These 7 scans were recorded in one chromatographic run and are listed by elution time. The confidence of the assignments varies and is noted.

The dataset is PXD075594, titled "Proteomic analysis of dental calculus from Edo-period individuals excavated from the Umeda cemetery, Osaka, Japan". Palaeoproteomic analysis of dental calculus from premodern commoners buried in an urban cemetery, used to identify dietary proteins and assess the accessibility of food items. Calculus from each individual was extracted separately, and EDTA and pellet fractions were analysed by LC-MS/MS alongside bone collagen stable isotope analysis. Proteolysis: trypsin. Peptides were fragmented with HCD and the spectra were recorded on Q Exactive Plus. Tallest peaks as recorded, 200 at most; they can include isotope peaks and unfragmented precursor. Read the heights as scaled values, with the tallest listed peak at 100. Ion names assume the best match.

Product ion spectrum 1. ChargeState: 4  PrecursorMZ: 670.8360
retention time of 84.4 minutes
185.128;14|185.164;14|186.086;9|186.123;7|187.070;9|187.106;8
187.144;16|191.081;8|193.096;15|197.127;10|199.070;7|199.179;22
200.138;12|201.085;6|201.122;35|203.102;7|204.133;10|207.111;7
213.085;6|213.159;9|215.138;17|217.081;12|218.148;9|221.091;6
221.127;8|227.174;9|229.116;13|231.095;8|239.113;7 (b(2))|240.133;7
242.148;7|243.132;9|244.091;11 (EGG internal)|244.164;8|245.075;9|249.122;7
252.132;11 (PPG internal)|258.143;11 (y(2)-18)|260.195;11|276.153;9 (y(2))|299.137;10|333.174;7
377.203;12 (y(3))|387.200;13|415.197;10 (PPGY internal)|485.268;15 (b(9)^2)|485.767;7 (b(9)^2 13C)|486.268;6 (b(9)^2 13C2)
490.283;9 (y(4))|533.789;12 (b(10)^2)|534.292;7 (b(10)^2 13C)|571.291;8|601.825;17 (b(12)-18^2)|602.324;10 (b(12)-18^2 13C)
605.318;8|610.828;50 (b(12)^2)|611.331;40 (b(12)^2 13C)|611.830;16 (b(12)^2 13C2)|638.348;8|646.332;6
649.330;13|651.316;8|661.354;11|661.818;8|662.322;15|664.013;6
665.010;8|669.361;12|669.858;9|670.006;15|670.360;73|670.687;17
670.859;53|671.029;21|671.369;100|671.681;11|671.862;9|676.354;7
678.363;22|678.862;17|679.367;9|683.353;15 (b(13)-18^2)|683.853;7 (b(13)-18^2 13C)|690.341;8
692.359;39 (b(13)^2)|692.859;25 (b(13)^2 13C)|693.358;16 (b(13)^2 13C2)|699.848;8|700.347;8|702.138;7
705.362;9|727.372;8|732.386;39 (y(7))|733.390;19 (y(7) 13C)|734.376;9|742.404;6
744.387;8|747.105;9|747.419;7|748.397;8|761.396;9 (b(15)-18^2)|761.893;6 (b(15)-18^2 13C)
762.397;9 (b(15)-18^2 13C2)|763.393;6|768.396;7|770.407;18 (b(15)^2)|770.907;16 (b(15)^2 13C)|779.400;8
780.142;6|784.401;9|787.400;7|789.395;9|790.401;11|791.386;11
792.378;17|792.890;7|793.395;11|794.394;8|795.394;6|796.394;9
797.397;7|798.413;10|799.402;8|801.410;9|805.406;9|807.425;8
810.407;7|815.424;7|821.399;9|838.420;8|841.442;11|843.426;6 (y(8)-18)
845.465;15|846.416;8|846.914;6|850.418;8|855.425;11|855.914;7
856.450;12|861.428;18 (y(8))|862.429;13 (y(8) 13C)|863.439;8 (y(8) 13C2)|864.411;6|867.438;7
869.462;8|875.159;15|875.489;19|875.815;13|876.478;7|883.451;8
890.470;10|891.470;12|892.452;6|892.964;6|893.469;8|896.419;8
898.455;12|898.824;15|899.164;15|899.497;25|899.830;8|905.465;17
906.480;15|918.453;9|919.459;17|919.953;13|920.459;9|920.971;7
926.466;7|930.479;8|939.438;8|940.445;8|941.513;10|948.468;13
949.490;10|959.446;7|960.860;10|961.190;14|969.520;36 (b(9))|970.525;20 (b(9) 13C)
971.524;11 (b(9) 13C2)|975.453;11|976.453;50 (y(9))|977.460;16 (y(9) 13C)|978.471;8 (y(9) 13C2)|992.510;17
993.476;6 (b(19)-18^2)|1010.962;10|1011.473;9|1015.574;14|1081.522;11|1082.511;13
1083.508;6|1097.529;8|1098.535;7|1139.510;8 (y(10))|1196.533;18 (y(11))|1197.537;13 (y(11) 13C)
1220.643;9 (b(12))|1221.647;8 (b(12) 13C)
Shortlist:
  HTVSRLFGAPPGYVGYDEGGQLTEK as its M+2 isotope (prob. 99%)
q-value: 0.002

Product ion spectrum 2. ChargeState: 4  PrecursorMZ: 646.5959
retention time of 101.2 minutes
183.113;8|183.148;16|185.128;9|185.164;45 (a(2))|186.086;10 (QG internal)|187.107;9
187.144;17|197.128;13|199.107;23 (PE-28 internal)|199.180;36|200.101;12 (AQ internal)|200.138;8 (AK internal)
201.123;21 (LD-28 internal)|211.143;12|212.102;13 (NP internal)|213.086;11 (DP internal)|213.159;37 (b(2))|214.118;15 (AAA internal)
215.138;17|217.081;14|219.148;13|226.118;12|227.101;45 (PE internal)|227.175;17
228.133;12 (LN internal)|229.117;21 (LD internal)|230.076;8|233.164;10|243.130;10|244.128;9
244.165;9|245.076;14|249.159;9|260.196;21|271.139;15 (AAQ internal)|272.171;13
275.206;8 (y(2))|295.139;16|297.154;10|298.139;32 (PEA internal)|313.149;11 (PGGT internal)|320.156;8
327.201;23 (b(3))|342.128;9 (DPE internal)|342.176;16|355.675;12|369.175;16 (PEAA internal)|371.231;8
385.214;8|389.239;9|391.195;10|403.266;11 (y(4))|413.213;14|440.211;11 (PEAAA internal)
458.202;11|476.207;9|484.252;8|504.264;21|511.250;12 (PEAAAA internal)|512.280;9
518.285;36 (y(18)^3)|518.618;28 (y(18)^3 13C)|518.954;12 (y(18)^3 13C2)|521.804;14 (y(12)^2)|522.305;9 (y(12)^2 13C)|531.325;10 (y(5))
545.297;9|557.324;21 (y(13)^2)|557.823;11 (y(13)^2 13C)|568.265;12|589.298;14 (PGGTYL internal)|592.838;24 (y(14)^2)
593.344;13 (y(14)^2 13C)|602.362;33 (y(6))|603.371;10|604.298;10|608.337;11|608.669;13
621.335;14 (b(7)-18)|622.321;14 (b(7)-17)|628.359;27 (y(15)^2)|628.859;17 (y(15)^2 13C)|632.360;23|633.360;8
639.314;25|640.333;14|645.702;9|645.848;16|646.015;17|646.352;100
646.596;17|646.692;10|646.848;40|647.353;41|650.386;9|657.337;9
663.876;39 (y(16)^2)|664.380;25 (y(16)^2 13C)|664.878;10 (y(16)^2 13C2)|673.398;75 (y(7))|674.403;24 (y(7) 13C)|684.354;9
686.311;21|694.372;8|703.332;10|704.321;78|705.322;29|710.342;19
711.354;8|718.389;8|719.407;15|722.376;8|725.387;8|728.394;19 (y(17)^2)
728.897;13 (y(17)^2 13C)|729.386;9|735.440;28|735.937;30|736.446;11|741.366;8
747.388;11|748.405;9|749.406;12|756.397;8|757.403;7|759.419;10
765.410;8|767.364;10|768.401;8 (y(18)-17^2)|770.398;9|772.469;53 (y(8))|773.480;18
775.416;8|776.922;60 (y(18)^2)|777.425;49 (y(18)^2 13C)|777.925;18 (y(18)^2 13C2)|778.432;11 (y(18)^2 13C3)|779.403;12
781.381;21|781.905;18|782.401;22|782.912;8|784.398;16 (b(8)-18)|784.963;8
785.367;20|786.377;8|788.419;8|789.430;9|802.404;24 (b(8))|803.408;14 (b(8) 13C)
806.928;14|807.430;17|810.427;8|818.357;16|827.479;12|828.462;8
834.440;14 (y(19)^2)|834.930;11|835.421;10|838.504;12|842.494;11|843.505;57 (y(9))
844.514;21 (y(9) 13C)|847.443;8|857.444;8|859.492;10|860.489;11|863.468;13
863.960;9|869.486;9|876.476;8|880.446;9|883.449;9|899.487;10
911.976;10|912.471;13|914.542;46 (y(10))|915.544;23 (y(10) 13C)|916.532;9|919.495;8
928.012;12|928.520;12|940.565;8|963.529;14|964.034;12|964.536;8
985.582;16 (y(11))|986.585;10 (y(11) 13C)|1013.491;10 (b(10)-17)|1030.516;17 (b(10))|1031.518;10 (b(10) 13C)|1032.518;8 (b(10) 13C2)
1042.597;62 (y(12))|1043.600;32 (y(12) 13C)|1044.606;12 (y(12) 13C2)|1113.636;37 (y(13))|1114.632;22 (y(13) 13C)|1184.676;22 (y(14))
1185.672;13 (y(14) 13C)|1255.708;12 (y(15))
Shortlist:
  VLNPGGTYLDPEAAAAGAAAVAAQGAKK as its M+1 isotope (prob. 99%)
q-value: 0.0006

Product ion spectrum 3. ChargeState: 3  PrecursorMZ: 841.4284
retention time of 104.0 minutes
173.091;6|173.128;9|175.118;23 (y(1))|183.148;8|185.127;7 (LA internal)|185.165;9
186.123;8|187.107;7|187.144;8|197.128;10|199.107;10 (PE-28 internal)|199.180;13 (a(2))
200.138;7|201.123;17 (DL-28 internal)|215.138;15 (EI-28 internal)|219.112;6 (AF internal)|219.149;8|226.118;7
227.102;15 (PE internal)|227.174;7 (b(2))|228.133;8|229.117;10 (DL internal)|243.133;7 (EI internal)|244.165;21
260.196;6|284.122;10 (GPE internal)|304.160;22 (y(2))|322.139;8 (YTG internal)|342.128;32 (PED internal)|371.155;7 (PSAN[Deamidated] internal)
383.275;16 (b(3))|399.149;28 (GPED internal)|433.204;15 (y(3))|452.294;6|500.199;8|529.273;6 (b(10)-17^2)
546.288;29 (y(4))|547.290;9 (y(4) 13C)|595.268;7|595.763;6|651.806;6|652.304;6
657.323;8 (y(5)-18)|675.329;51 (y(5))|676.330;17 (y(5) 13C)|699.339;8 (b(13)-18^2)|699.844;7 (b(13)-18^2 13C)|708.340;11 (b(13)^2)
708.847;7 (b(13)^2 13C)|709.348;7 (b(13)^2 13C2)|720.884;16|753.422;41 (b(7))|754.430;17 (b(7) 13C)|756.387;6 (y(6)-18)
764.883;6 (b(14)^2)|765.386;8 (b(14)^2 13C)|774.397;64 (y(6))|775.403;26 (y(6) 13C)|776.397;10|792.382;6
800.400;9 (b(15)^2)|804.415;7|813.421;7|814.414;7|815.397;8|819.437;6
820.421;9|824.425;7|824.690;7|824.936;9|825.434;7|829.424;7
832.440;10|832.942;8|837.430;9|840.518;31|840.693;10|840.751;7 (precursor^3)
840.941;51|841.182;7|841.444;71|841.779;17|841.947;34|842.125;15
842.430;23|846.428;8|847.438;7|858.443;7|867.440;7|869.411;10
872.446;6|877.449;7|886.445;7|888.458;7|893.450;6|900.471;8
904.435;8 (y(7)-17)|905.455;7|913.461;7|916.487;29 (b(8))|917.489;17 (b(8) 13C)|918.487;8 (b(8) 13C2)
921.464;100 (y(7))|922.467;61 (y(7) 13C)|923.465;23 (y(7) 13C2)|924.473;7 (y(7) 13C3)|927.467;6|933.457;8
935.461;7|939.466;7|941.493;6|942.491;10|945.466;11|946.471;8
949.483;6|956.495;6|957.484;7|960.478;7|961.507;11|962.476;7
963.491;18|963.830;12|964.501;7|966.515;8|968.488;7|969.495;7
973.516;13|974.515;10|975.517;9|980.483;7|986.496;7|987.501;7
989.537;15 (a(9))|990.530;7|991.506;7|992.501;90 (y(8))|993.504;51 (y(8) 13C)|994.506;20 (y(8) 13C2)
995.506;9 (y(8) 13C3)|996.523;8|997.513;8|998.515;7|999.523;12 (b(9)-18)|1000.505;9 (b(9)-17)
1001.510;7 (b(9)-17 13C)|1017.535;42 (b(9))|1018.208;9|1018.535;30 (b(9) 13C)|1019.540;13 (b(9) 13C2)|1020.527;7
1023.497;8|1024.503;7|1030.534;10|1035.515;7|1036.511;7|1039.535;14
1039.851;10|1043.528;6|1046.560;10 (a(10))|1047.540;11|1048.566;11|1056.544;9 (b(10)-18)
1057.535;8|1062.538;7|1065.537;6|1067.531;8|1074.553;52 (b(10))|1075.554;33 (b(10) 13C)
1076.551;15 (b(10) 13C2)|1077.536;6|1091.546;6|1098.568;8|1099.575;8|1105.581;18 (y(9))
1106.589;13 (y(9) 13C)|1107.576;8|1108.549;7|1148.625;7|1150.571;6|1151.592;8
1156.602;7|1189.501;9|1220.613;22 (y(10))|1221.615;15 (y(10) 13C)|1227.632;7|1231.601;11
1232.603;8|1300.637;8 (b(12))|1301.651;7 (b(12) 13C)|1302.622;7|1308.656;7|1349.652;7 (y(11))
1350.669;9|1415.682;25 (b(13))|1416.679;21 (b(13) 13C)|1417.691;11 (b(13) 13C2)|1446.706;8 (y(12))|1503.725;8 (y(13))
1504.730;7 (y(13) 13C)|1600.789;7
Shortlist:
  IIRPSAN[Deamidated]YTGPEDLAFVEIEER as its M+2 isotope (prob. 90%)

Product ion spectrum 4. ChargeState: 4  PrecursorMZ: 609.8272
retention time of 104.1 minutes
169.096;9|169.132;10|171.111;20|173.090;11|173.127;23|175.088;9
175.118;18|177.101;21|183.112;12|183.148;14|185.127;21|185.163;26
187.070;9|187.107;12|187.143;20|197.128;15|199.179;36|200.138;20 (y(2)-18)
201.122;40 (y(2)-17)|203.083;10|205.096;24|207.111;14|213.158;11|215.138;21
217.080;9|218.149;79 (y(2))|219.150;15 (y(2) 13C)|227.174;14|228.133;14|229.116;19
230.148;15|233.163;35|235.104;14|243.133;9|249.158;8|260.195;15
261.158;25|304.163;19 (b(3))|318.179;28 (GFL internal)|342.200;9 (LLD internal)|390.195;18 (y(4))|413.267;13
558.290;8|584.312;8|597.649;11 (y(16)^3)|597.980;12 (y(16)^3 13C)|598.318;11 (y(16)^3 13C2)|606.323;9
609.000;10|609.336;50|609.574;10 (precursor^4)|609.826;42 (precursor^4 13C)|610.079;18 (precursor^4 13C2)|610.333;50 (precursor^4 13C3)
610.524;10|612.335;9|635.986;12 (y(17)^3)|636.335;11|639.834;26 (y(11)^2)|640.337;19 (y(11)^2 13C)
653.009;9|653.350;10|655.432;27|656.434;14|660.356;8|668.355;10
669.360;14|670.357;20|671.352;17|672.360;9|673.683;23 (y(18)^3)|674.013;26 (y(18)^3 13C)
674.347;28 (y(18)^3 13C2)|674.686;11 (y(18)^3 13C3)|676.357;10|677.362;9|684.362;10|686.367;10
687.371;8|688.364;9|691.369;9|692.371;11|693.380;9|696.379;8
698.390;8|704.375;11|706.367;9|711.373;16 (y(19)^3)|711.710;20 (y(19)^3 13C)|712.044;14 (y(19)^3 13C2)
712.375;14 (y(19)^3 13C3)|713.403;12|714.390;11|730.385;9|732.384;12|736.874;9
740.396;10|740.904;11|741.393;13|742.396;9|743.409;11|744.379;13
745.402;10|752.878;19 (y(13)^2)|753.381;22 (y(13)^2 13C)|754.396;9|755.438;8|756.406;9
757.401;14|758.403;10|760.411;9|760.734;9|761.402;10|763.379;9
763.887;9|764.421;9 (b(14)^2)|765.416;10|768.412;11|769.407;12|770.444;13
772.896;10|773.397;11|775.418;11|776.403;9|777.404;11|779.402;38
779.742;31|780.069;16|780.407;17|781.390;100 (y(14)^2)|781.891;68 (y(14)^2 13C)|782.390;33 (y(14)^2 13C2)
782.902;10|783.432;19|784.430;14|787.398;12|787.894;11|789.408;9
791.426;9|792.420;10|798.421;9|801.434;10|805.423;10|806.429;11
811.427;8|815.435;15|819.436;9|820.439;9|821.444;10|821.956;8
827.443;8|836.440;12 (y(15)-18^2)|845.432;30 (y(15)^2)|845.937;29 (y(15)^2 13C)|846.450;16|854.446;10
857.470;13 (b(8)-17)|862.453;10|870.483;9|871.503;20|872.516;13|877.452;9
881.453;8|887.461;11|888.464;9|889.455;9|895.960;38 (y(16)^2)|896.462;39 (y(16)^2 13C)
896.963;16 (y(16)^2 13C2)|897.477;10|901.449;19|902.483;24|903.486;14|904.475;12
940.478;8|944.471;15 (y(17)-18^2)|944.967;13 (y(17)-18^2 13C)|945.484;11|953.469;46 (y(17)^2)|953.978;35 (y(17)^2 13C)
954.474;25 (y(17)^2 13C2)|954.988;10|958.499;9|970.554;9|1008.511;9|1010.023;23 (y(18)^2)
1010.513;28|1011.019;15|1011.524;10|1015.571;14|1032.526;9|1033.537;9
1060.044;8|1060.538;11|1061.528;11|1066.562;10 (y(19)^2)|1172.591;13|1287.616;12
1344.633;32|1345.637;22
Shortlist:
  VGFLLDTKGPEIRTELFEGDAK as its M+1 isotope (prob. 99%)
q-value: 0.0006

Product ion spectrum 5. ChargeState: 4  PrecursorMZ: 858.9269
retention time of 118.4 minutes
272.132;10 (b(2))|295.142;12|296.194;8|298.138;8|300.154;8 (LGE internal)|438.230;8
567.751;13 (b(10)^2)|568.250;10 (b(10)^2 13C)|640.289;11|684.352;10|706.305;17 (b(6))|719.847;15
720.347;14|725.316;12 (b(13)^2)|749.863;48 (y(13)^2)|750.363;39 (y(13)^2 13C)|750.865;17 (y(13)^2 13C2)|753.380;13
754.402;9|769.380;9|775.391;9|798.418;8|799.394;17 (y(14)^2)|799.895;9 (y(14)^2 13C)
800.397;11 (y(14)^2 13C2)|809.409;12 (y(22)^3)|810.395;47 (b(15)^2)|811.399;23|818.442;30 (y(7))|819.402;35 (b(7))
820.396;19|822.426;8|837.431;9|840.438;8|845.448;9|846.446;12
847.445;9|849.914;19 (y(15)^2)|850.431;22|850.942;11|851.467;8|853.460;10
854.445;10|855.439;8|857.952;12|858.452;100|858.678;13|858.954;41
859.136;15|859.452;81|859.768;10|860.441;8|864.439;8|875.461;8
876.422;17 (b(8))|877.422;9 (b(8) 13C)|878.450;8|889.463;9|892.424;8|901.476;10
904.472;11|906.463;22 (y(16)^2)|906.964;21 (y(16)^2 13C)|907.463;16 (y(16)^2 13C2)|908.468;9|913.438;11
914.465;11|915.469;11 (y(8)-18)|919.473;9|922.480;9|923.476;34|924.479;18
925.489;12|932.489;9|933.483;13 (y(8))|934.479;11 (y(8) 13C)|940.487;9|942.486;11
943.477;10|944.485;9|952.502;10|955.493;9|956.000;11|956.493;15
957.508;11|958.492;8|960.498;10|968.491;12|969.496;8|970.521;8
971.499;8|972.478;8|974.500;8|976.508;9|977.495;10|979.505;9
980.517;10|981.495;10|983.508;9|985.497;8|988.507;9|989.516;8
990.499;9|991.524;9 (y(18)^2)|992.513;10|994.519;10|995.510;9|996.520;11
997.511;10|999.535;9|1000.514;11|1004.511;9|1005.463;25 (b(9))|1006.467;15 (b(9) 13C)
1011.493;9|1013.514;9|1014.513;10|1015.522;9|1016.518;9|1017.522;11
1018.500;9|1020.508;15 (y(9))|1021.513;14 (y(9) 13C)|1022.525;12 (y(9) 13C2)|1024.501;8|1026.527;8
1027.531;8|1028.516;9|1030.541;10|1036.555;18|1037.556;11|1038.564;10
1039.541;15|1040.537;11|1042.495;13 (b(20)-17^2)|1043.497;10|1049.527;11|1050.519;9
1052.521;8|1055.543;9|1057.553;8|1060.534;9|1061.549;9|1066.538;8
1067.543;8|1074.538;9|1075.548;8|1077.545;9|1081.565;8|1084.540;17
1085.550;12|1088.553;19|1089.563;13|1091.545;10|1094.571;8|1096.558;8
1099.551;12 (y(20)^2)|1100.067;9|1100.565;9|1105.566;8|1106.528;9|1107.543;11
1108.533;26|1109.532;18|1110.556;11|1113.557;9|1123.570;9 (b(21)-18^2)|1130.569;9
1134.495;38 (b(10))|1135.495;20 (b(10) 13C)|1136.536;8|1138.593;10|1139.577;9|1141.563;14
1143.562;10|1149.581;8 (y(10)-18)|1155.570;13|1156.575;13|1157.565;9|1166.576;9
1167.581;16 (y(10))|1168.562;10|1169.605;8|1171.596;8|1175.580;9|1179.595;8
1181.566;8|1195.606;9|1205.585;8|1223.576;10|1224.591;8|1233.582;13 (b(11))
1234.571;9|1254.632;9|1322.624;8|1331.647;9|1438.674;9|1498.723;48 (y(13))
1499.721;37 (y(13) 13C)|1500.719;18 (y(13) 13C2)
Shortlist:
  RDAEAYLGEEVTDAVITVPAYFSDSQRQATK as its M+2 isotope (prob. 99%)
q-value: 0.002

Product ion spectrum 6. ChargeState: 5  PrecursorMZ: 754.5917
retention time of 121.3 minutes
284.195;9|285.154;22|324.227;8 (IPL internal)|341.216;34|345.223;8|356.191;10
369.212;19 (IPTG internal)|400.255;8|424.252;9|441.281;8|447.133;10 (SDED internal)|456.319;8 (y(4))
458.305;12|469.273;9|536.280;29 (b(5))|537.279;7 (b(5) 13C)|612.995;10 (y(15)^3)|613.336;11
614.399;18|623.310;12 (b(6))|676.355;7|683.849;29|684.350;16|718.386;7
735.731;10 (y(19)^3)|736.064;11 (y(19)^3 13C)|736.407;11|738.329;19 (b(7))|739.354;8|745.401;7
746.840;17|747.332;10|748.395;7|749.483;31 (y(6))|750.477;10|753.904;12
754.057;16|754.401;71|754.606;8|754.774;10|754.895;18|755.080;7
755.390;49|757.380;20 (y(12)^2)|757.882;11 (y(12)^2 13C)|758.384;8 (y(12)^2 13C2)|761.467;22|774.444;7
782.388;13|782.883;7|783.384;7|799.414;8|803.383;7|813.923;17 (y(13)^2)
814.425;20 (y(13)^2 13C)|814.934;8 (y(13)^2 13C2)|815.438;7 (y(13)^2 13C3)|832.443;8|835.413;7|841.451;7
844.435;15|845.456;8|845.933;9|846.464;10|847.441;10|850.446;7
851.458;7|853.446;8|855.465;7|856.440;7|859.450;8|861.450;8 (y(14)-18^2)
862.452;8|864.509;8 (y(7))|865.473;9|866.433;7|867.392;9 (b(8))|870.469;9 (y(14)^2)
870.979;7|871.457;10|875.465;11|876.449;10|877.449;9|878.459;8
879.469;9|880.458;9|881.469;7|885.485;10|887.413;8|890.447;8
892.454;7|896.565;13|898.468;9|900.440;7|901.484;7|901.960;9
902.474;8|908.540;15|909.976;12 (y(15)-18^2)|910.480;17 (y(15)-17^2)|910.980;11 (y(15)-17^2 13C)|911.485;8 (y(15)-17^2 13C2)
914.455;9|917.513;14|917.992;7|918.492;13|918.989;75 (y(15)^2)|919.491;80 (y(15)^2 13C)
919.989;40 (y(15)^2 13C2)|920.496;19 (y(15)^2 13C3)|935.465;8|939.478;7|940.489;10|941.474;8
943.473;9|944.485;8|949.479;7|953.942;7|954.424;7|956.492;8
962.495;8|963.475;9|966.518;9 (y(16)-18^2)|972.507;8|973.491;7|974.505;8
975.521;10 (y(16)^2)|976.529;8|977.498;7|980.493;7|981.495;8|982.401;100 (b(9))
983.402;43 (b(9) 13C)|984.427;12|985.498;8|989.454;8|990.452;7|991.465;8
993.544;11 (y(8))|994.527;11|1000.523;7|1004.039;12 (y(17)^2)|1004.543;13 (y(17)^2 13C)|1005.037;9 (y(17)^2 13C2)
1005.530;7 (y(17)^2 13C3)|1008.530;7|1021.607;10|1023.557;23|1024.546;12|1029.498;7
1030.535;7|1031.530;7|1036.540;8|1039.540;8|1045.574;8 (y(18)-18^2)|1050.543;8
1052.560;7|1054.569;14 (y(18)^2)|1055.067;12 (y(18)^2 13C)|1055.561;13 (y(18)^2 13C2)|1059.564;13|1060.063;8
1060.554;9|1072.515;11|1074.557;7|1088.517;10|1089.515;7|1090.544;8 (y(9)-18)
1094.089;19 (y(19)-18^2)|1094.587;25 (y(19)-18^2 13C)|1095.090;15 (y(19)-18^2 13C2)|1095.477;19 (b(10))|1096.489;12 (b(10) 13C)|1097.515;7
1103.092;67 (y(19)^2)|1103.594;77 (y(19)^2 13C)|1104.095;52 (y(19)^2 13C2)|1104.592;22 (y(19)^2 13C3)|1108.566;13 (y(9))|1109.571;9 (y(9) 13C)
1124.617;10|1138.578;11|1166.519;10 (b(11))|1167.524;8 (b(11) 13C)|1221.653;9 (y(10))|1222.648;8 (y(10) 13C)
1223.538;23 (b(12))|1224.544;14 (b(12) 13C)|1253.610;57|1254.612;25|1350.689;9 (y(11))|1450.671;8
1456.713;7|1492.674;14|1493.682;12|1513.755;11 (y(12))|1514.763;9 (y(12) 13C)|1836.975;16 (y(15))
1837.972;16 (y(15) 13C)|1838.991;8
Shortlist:
  HLDGISDEDIAGLN[Deamidated]IPTGIPLLYELDEN[Deamidated]HRPLVK (prob. 70%)
  HLDGISDEDIAGLNIPTGIPLLYELDEN[Deamidated]HRPLVK as its M+1 isotope (prob. 25%)

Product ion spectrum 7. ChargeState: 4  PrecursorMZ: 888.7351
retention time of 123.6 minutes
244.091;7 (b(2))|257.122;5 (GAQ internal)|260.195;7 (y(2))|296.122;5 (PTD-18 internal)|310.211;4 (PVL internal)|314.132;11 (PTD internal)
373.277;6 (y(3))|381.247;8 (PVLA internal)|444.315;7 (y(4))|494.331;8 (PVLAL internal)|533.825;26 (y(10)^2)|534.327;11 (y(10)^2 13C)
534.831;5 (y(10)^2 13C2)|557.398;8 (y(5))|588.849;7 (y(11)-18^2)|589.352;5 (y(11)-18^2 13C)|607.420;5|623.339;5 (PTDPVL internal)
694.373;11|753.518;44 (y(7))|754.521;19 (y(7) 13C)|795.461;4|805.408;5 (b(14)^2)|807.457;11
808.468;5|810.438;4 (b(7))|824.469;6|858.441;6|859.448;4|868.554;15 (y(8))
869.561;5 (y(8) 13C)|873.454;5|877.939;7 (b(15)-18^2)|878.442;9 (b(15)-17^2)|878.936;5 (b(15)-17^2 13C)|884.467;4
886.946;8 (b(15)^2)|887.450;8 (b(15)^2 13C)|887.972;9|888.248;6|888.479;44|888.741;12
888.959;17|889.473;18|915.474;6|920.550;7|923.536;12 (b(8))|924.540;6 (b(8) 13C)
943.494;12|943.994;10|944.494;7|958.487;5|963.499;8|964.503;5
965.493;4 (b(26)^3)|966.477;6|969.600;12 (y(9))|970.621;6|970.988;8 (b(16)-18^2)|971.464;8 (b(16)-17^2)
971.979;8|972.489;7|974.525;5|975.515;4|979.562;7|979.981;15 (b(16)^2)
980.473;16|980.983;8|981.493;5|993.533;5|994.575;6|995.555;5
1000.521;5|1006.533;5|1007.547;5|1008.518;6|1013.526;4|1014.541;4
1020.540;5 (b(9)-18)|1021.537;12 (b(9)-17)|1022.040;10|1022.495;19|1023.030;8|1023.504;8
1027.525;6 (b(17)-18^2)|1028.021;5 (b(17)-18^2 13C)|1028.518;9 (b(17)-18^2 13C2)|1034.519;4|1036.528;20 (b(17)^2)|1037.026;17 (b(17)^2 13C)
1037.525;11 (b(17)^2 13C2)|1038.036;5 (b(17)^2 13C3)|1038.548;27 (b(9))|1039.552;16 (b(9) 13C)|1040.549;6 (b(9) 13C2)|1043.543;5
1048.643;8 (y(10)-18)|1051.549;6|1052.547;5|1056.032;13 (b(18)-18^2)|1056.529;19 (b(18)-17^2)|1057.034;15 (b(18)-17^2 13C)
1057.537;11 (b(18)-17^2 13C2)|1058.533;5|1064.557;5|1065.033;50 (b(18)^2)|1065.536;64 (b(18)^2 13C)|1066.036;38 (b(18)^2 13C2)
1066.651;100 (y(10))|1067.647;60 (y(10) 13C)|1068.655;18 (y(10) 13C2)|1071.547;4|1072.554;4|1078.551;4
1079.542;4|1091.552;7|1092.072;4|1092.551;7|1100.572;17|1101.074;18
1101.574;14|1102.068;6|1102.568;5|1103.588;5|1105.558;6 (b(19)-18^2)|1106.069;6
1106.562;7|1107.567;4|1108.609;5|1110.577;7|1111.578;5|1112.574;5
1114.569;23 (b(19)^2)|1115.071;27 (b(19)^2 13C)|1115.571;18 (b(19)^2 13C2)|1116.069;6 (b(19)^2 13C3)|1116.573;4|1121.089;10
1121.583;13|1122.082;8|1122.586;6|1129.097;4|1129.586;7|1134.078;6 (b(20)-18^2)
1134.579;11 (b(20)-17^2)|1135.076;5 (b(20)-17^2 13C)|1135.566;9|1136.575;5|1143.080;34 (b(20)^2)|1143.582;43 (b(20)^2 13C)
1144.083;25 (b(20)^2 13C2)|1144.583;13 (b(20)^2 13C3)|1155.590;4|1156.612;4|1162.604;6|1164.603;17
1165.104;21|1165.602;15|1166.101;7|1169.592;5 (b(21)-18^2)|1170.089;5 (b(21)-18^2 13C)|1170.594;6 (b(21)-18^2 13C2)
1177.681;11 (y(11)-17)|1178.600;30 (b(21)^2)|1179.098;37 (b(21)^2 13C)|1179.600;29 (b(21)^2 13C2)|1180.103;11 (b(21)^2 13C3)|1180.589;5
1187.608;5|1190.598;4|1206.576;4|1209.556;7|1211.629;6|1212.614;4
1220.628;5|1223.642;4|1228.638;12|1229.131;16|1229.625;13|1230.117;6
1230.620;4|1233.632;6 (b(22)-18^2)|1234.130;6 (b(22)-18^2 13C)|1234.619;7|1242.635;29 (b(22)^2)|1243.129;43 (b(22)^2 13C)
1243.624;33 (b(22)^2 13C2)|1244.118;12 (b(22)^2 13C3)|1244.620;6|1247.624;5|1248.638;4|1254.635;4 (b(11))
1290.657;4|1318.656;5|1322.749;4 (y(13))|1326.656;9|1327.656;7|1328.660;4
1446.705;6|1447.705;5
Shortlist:
  ENPSLIRIDSERAQYWLGVGAQPTDPVLALLK as its M+2 isotope (prob. 99%)
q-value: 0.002